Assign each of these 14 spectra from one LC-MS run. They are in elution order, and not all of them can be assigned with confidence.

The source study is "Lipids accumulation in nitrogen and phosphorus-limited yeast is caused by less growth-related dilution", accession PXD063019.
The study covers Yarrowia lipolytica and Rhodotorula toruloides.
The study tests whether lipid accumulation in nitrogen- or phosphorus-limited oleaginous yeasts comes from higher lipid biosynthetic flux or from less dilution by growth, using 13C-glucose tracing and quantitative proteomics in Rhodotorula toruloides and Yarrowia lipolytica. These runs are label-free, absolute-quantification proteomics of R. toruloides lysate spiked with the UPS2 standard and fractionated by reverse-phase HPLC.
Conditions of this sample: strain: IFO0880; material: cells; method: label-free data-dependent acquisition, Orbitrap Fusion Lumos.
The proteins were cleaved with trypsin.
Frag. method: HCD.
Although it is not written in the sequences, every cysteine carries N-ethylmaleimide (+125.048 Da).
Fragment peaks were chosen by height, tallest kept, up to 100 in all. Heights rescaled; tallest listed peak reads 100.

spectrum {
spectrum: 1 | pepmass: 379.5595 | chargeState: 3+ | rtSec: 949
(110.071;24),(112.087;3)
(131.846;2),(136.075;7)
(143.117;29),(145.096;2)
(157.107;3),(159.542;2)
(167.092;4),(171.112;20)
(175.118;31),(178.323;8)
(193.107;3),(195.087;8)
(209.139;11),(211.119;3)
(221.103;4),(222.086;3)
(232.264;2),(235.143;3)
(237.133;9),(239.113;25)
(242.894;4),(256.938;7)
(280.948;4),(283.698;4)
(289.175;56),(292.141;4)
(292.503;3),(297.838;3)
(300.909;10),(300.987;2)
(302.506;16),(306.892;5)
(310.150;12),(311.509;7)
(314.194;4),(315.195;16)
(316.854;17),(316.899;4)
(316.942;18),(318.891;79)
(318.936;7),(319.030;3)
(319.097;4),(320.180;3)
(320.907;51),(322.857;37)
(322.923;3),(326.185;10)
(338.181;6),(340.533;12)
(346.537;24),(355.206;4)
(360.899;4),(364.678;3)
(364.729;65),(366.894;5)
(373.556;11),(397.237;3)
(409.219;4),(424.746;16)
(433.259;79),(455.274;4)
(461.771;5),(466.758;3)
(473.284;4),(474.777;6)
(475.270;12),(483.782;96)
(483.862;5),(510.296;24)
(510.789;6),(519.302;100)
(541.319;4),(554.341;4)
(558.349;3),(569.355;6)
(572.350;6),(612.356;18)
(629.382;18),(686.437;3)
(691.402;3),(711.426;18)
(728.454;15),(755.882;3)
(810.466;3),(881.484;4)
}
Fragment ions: 175.118 [y1 +R], 558.349 [y4 +NIR], 629.382 [y5 +A], 315.195 [y5^2+], 728.454 [y6 +V], 364.729 [y6^2+], 433.259 [y7^2+ +H], 289.175 [y7^3+], 483.782 [y8^2+ +T], 322.857 [y8^3+], 519.302 [y9^2+ +A], 346.537 [y9^3+], 171.112 [b2 +VA], 409.219 [b4 +TH], 157.107 [y1-H2O], 314.194 [y2-NH3], 541.319 [y4-NH3], 612.356 [y5-NH3], 711.426 [y6-NH3], 424.746 [y7-NH3^2+], 474.777 [y8-H2O^2+], 475.270 [y8-NH3^2+], 510.296 [y9-H2O^2+], 510.789 [y9-NH3^2+], 338.181 [b7-H2O^2+], 143.117 [a2], 373.556 [prec-H2O^3+], 209.139 [internal HV-CO], 211.119 [internal TH-CO], 221.103 [internal TH-H2O], 237.133 [internal HV], 239.113 [internal TH], 292.141 [internal ATH-H2O], 310.150 [internal ATH], 455.274 [internal ANIR], 110.071 [imm. H], 112.087 [imm. R-NH3]
Peptide candidates:
  VATHVANIRR (0.99)

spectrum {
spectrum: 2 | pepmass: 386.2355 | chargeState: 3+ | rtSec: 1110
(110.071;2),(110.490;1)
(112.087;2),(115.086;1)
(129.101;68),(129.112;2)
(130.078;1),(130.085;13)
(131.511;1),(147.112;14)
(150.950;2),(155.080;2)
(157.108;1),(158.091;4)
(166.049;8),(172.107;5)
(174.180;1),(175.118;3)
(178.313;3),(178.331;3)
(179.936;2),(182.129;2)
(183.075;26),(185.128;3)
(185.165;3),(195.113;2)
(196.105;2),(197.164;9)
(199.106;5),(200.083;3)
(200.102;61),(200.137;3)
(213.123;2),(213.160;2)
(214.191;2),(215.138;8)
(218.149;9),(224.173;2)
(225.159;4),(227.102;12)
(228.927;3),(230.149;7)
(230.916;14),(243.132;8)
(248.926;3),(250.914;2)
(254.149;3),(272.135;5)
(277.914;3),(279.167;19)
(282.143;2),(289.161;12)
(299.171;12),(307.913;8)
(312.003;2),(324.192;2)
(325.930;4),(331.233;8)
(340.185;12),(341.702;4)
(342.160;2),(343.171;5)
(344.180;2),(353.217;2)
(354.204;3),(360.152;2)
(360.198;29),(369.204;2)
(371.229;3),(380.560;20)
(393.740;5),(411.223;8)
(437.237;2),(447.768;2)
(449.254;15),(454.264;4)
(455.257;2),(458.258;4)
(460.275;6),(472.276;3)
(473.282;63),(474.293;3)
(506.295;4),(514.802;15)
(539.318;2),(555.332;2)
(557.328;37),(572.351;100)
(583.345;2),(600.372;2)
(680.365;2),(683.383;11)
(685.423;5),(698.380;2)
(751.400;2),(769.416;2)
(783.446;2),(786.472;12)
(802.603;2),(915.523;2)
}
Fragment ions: 147.112 [y1 +K], 218.149 [y2 +A], 331.233 [y3 +I], 460.275 [y4 +E], 557.328 [y5 +P], 279.167 [y5^2+], 685.423 [y6 +K], 786.472 [y7 +T], 393.740 [y7^2+], 915.523 [y8 +E], 458.258 [y8^2+], 514.802 [y9^2+ +L], 371.229 [b3 +KLE], 472.276 [b4 +T], 600.372 [b5 +K], 129.101 [y1-H2O], 130.085 [y1-NH3], 539.318 [y5-H2O], 449.254 [y8-H2O^2+], 506.295 [y9-NH3^2+], 224.173 [b2-H2O], 225.159 [b2-NH3], 353.217 [b3-H2O], 354.204 [b3-NH3], 454.264 [b4-H2O], 583.345 [b5-NH3], 214.191 [a2], 380.560 [prec-NH3^3+], 340.185 [internal PEI], 344.180 [internal LET], 411.223 [internal PEIA]
Peptide candidates:
  KLETKPEIAK (0.99)

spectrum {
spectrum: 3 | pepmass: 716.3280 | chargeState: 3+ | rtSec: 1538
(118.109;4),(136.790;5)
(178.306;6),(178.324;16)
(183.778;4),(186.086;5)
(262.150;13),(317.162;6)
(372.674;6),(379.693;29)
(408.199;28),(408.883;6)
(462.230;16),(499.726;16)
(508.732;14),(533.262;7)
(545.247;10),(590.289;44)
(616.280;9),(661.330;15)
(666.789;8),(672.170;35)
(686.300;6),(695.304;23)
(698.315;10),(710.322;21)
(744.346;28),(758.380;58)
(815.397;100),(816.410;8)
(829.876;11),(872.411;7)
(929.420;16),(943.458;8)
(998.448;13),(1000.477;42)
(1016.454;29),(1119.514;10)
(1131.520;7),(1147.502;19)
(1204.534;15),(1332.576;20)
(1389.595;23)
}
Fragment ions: 262.150 [y2 +SR], 462.230 [y4 +AE], 533.262 [y5 +A], 590.289 [y6 +G], 661.330 [y7 +A], 758.380 [y8 +P], 379.693 [y8^2+], 943.458 [y10 +QG], 1000.477 [y11 +G], 1131.520 [y12 +M], 545.247 [b4], 616.280 [b5 +A], 744.346 [b6 +Q], 372.674 [b6^2+], 815.397 [b7 +A], 408.199 [b7^2+], 872.411 [b8 +G], 929.420 [b9 +G], 1016.454 [b10 +S], 508.732 [b10^2+], 1147.502 [b11 +M], 1204.534 [b12 +G], 1332.576 [b13 +Q], 666.789 [b13^2+], 1389.595 [b14 +G], 695.304 [b14^2+], 998.448 [b10-H2O], 499.726 [b10-H2O^2+], 686.300 [b14-H2O^2+], 710.322 [prec-H2O^3+], 186.086 [internal GQ]
Peptide candidates:
  REMQAQAGGSMGQGPAGAAESR (0.99)

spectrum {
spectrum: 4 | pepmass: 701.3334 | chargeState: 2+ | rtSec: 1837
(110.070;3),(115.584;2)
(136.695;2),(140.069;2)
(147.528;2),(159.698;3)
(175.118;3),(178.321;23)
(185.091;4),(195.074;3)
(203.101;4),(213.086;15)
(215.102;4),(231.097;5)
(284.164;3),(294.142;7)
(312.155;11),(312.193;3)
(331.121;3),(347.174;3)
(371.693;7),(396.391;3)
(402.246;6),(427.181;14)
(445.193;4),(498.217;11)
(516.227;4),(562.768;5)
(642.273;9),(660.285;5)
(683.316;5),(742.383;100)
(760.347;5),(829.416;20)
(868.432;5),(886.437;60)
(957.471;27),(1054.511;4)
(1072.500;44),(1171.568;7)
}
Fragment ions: 175.118 [y1 +R], 402.246 [y3 +NL], 742.383 [y7], 371.693 [y7^2+], 829.416 [y8 +S], 886.437 [y9 +G], 957.471 [y10 +A], 1072.500 [y11 +D], 1171.568 [y12 +V], 231.097 [b2 +ET], 445.193 [b4 +VD], 516.227 [b5 +A], 660.285 [b7 +GS], 868.432 [y9-H2O], 213.086 [b2-H2O], 312.155 [b3-H2O], 427.181 [b4-H2O], 498.217 [b5-H2O], 642.273 [b7-H2O], 203.101 [a2], 185.091 [internal SP], 215.102 [internal VD]
Peptide candidates:
  ETVDAGSPGADNLR (0.99)

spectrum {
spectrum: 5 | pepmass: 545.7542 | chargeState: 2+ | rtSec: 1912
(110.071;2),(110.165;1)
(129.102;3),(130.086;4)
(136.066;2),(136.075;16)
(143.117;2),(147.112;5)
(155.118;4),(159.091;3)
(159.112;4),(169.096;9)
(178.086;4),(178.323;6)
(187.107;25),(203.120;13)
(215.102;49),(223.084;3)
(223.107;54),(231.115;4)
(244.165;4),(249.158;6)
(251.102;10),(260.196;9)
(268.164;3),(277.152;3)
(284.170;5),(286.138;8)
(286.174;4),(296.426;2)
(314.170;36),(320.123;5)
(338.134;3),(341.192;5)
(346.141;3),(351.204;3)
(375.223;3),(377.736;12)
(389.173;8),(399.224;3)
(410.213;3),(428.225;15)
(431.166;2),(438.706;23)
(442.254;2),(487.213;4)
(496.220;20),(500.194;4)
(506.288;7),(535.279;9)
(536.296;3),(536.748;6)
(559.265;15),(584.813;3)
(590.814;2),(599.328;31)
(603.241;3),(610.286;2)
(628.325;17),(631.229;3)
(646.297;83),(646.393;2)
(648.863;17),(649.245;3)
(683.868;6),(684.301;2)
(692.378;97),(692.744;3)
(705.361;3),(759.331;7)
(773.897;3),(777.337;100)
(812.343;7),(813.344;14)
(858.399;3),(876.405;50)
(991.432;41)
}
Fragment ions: 147.112 [y1 +K], 284.170 [y2 +H], 341.192 [y3 +G], 428.225 [y4 +S], 559.265 [y5 +M], 646.297 [y6 +S], 777.337 [y7 +M], 389.173 [y7^2+], 876.405 [y8 +V], 438.706 [y8^2+], 991.432 [y9 +D], 496.220 [y9^2+], 215.102 [b2 +VD], 314.170 [b3 +V], 129.102 [y1-H2O], 130.086 [y1-NH3], 410.213 [y4-H2O], 759.331 [y7-H2O], 858.399 [y8-H2O], 487.213 [y9-H2O^2+], 187.107 [a2], 286.174 [a3], 536.748 [prec-H2O^2+], 203.120 [internal VM-CO], 231.115 [internal VM], 346.141 [internal DVM], 110.071 [imm. H]
Peptide candidates:
  VDVMSMSGHK (0.99)

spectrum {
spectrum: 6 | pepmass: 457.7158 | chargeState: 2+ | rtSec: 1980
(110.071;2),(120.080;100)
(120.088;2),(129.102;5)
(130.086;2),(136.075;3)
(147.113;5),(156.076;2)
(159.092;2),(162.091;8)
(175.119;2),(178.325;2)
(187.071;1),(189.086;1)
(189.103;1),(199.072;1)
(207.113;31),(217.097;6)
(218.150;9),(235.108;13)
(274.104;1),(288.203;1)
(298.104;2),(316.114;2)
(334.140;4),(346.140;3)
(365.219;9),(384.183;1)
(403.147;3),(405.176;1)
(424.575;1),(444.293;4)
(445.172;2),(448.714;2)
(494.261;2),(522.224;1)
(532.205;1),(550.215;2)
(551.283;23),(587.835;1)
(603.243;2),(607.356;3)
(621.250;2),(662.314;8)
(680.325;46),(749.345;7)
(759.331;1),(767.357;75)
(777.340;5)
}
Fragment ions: 147.113 [y1 +K], 218.150 [y2 +A], 365.219 [y3 +F], 494.261 [y4 +E], 551.283 [y5 +G], 680.325 [y6 +E], 767.357 [y7 +S], 384.183 [y7^2+], 235.108 [b2 +FS], 550.215 [b5 +EGE], 129.102 [y1-H2O], 130.086 [y1-NH3], 662.314 [y6-H2O], 749.345 [y7-H2O], 217.097 [b2-H2O], 346.140 [b3-H2O], 532.205 [b5-H2O], 207.113 [a2], 448.714 [prec-H2O^2+], 187.071 [internal EG], 274.104 [internal SEG], 298.104 [internal EGE-H2O], 316.114 [internal EGE], 334.140 [internal GEF], 403.147 [internal SEGE], 405.176 [internal GEFA], 120.080 [imm. F]
Peptide candidates:
  FSEGEFAK (0.99)

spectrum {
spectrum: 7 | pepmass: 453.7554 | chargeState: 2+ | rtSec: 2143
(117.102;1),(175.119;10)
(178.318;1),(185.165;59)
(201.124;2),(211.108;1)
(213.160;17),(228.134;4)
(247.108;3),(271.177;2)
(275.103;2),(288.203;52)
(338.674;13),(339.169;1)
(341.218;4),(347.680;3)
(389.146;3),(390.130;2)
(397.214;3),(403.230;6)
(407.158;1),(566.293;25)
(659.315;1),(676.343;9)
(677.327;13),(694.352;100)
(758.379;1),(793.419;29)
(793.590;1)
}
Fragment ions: 175.119 [y1 +R], 288.203 [y2 +I], 403.230 [y3 +D], 566.293 [y4 +Y], 694.352 [y5 +Q], 347.680 [y5^2+], 793.419 [y6 +V], 397.214 [y6^2+], 213.160 [b2 +IV], 341.218 [b3 +Q], 271.177 [y2-NH3], 676.343 [y5-H2O], 677.327 [y5-NH3], 338.674 [y5-H2O^2+], 339.169 [y5-NH3^2+], 185.165 [a2], 228.134 [internal VQ], 407.158 [internal QYD]
Peptide candidates:
  IVQYDIR (0.99)

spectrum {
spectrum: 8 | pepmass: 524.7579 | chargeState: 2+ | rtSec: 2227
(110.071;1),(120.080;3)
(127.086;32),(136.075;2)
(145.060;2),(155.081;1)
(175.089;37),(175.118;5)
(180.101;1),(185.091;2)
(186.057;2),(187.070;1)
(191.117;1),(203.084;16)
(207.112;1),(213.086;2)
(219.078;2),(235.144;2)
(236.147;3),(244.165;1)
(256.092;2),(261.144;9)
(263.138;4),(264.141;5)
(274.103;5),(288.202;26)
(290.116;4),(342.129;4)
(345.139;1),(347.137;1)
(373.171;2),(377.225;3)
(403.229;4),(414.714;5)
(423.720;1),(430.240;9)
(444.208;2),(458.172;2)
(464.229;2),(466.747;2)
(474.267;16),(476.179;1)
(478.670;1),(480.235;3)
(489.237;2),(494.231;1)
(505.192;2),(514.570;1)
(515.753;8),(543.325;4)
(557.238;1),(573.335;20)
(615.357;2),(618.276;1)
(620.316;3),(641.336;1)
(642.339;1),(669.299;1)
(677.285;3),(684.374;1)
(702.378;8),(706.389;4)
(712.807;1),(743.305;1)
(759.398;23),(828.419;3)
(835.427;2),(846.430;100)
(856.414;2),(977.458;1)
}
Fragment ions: 175.118 [y1 +R], 288.202 [y2 +L], 403.229 [y3 +D], 474.267 [y4 +A], 573.335 [y5 +V], 702.378 [y6 +E], 759.398 [y7 +G], 846.430 [y8 +S], 423.720 [y8^2+], 977.458 [y9 +M], 489.237 [y9^2+], 203.084 [b2 +AM], 290.116 [b3 +S], 347.137 [b4 +G], 476.179 [b5 +E], 684.374 [y6-H2O], 828.419 [y8-H2O], 414.714 [y8-H2O^2+], 480.235 [y9-H2O^2+], 458.172 [b5-H2O], 557.238 [b6-H2O], 743.305 [b8-H2O], 175.089 [a2], 515.753 [prec-H2O^2+], 145.060 [internal SG], 187.070 [internal GE], 219.078 [internal MS], 256.092 [internal SGE-H2O], 274.103 [internal SGE], 373.171 [internal SGEV]
Peptide candidates:
  AMSGEVADLR (0.99)
Likely also present: DPEYLPASR (2+, m/z 524.26): 213.086 [b2], 342.129 [b3], 430.240 [y4], 505.192 [b4], 543.325 [y5], 618.276 [b5], 706.389 [y6], 835.427 [y7]

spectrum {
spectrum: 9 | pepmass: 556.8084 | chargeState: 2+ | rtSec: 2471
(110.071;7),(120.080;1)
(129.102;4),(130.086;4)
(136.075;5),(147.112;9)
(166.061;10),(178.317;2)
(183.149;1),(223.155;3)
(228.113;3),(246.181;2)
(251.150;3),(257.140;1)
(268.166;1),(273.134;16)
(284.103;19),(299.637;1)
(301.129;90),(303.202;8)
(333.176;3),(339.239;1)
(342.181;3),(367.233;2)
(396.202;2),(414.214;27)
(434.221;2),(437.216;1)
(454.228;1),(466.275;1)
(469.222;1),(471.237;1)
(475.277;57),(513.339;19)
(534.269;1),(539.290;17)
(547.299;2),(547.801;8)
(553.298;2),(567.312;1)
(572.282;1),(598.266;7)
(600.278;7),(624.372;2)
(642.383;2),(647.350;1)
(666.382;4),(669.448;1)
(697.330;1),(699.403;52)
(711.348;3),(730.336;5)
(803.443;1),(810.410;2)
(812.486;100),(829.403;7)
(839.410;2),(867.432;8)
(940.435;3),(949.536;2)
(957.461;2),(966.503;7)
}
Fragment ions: 147.112 [y1 +K], 246.181 [y2 +V], 303.202 [y3 +G], 513.339 [y5 +PI], 642.383 [y6 +E], 699.403 [y7 +G], 812.486 [y8 +L], 475.277 [y9^2+ +H], 301.129 [b2 +YH], 414.214 [b3 +L], 471.237 [b4 +G], 600.278 [b5 +E], 697.330 [b6 +P], 810.410 [b7 +I], 867.432 [b8 +G], 434.221 [b8^2+], 966.503 [b9 +V], 129.102 [y1-H2O], 130.086 [y1-NH3], 624.372 [y6-H2O], 466.275 [y9-H2O^2+], 396.202 [b3-H2O], 273.134 [a2], 572.282 [a5], 547.801 [prec-H2O^2+], 223.155 [internal HL-CO], 251.150 [internal HL], 268.166 [internal PIG], 367.233 [internal PIGV], 437.216 [internal HLGE], 110.071 [imm. H], 136.075 [imm. Y]
Peptide candidates:
  YHLGEPIGVK (0.99)

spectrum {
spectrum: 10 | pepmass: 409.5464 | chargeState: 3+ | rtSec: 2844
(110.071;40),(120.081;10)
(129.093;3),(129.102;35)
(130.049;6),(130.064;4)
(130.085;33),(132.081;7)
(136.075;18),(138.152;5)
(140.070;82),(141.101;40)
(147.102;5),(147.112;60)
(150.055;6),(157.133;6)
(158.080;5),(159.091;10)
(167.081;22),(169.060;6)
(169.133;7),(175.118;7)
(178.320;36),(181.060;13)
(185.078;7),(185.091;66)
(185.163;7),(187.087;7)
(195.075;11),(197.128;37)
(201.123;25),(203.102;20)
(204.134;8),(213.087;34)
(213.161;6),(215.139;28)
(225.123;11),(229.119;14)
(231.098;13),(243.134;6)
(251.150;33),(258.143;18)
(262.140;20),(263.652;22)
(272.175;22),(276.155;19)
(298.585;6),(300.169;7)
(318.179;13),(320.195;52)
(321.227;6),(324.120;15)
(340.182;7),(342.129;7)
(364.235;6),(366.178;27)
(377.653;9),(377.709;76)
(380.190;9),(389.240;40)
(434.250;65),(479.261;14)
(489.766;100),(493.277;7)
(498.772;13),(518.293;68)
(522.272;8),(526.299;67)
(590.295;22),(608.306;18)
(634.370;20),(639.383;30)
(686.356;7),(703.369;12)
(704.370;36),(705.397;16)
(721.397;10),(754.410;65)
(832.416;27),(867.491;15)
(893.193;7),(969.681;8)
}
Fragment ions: 147.112 [y1 +K], 276.155 [y2 +E], 389.240 [y3 +L], 526.299 [y4 +H], 263.652 [y4^2+], 639.383 [y5 +L], 320.195 [y5^2+], 754.410 [y6 +D], 377.709 [y6^2+], 867.491 [y7 +L], 434.250 [y7^2+], 498.772 [y8^2+ +E], 231.098 [b2 +ET], 129.102 [y1-H2O], 130.085 [y1-NH3], 258.143 [y2-H2O], 489.766 [y8-H2O^2+], 213.087 [b2-H2O], 342.129 [b3-H2O], 203.102 [a2], 201.123 [internal LD-CO], 215.139 [internal EL-CO], 225.123 [internal EL-H2O], 229.119 [internal LD], 243.134 [internal EL], 251.150 [internal LH], 364.235 [internal LHL], 366.178 [internal DLH], 380.190 [internal HLE], 479.261 [internal LDLH], 493.277 [internal LHLE], 110.071 [imm. H]
Peptide candidates:
  ETELDLHLEK (0.99)

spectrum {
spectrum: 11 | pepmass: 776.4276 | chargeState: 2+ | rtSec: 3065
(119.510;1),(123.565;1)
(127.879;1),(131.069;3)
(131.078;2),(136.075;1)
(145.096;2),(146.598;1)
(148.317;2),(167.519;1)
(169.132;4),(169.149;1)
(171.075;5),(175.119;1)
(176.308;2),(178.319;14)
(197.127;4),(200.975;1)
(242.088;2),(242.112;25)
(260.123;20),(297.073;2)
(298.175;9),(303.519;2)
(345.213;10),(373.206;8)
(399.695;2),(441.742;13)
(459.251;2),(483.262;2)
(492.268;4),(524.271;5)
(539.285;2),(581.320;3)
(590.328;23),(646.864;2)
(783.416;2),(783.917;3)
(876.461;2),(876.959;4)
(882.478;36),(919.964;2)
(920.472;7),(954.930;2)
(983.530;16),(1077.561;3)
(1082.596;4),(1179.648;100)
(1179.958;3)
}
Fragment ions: 175.119 [y1 +R], 882.478 [y8], 441.742 [y8^2+], 983.530 [y9 +T], 492.268 [y9^2+], 1082.596 [y10 +V], 1179.648 [y11 +P], 590.328 [y11^2+], 646.864 [y12^2+ +I], 260.123 [b3 +TSA], 373.206 [b4 +I], 483.262 [y9-H2O^2+], 581.320 [y11-H2O^2+], 171.075 [b2-H2O], 242.112 [b3-H2O], 345.213 [a4], 169.132 [internal PV-CO], 197.127 [internal PV], 298.175 [internal PVT]
Peptide candidates:
  TSAIPVTPPNQSLAR (0.90)

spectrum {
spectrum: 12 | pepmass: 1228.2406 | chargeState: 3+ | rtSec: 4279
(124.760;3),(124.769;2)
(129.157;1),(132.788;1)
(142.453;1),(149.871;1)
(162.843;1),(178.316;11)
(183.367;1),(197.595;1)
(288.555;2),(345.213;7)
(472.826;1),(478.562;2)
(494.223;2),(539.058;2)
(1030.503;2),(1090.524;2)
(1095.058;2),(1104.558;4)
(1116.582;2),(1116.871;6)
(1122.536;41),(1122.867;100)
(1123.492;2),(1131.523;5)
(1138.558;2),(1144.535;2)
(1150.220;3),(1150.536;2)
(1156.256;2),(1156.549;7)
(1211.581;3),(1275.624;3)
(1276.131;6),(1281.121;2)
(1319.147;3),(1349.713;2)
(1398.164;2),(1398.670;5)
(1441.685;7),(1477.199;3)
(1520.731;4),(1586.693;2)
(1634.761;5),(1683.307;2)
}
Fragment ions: 345.213 [y3 +PTK], 1104.558 [y10], 1211.581 [y22^2+], 1275.624 [y24^2+ +GA], 1319.147 [y25^2+ +S], 1398.164 [y27^2+ +SA], 1441.685 [y28^2+ +S], 1477.199 [y29^2+ +A], 1520.731 [y30^2+ +S], 1634.761 [y32^2+ +PM], 1683.307 [y33^2+ +P], 1122.536 [y33^3+], 494.223 [b5-H2O], 1122.867 [y33^3+ isotope], 1276.131 [y24^2+ isotope], 1398.670 [y27^2+ isotope]
Peptide candidates:
  ESTPPMSASSASGAFSPASVDRETLDSPTMELTPTK (0.90)

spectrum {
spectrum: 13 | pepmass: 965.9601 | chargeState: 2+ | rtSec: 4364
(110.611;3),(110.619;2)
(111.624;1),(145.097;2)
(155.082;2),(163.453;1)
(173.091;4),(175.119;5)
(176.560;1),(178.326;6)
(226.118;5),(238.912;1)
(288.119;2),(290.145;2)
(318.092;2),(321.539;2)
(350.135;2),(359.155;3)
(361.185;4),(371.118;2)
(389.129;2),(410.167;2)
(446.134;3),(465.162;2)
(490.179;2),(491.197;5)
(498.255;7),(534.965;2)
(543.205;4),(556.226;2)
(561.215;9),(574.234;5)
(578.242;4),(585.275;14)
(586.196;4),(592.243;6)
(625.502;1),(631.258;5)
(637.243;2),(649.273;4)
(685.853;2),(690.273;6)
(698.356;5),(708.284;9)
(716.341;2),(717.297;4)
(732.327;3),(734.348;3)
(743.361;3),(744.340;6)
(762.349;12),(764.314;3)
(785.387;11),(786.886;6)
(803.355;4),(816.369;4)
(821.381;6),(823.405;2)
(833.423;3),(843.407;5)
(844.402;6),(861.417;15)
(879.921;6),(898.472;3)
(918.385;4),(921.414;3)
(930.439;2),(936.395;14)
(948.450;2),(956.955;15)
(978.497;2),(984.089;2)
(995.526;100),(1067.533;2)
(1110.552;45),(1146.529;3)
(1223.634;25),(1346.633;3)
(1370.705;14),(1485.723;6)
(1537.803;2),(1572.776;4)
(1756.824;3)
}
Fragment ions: 175.119 [y1 +R], 290.145 [y2 +D], 361.185 [y3 +A], 585.275 [y5 +SH], 698.356 [y6 +L], 785.387 [y7 +S], 898.472 [y8 +L], 995.526 [y9 +P], 1110.552 [y10 +D], 1223.634 [y11 +L], 1370.705 [y12 +F], 685.853 [y12^2+], 1485.723 [y13 +D], 743.361 [y13^2+], 1572.776 [y14 +S], 786.886 [y14^2+], 844.402 [y15^2+ +D], 879.921 [y16^2+ +A], 930.439 [y17^2+ +T], 173.091 [b2 +AT], 359.155 [b4 +AD], 561.215 [b6 +SD], 708.284 [b7 +F], 936.395 [b9 +LD], 1146.529 [b11 +PL], 1346.633 [b13 +SL], 1756.824 [b17], 978.497 [y9-NH3], 155.082 [b2-H2O], 226.118 [b3-H2O], 543.205 [b6-H2O], 690.273 [b7-H2O], 803.355 [b8-H2O], 918.385 [b9-H2O], 145.097 [a2], 956.955 [prec-H2O^2+], 288.119 [internal TAD], 318.092 [internal DSD], 350.135 [internal SDF], 389.129 [internal ADSD], 465.162 [internal DSDF]
Peptide candidates:
  ATADSDFLDPLSLSHADR (0.99)

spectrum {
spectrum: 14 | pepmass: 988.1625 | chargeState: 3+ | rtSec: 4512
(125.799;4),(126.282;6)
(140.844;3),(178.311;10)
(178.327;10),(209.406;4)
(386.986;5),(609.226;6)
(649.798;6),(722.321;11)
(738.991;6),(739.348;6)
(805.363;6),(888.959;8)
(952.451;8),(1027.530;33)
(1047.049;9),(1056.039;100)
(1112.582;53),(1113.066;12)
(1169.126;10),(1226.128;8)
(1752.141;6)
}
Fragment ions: 1027.530 [y18^2+], 1056.039 [y19^2+ +G], 1112.582 [y20^2+ +I], 1169.126 [y21^2+ +L], 739.348 [b6], 722.321 [b6-NH3]
Peptide candidates:
  YGYQNLIGPGLYDIHSPRVPSVEEMK (0.60)